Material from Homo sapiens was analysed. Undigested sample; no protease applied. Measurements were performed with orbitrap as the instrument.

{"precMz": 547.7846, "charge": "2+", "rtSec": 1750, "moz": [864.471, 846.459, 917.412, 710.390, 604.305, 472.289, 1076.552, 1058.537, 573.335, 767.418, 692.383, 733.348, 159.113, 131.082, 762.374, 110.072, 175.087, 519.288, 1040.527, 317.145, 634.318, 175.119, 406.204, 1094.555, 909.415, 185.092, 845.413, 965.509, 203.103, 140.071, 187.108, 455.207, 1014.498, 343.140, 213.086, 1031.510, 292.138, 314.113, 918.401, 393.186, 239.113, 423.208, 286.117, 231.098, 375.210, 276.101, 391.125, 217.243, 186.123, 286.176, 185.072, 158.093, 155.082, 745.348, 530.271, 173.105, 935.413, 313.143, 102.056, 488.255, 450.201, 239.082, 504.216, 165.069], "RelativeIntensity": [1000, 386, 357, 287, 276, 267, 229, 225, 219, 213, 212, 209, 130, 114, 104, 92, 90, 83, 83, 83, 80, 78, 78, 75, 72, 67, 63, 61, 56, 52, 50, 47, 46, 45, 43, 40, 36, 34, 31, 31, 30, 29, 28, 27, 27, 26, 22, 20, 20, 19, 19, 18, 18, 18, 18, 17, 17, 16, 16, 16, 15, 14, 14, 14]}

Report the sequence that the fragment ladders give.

The uncharged mass of the precursor at m/z 547.7846 (2+) is 1093.555 Da.

The y series goes from the C-terminus, and its starting value is water plus a proton (19.018):
y1 175.119: +156.101 = R
y(n) 472.289: +297.170 = residues not identified by this step
y(n) 573.335: +101.046 = T
y(n) 710.390: +137.055 = H
y(n) 767.418: +57.028 = G
y(n) 864.471: +97.053 = P
y(n) 965.509: +101.038 = T
The last y ion falls 129.05 short of MH+, which corresponds to E

Sequence with mass gaps: ETPGHT[297.170 Da]R.

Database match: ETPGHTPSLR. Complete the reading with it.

PSL accounts for the 297.170 gap (calc. 297.169).
Peptide mass: 1093.552 Da (calculated).

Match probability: 99%
Matched peaks: y8 at 864.471, y8-H2O at 846.459, y6 at 710.390, y4 at 472.289, y5 at 573.335, y7 at 767.418, y6-H2O at 692.383, H immonium at 110.072, y1 at 175.119, prec at 1094.555, int(PS) at 185.092, y9 at 965.509, a2 at 203.103, b2-H2O at 213.086, int(PGH) at 292.138, int(TPGH) at 393.186, int(HT) at 239.113, b2 at 231.098, y7-H2O²⁺ at 375.210, y1-NH3 at 158.093, int(PG) at 155.082, a1 at 102.056, b5-H2O at 504.216